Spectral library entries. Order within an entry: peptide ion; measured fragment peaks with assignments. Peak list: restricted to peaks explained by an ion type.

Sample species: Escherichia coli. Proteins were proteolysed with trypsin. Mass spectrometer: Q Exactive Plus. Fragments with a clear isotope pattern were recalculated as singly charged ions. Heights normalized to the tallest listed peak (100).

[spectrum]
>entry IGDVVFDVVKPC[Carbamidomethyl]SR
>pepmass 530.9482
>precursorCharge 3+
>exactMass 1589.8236
- 120.08=100 [imm(F)]
- 171.11=30 [b2]
- 215.10=12 [DV internal]
- 272.12=29 [GDV internal]
- 286.14=33 [b3]
- 371.19=15 [GDVV internal]
- 423.24=13 [y7++]
- 519.23=73 [y4]
- 554.28=70 [y9++]
- 603.81=27 [y10++]
- 647.34=23 [y5]
- 710.87=24 [y12++]
- 739.38=74 [y13++]
- 746.39=51 [y6]
- 960.49=26 [y8]
- 1107.55=95 [y9]
Conf.: 0.99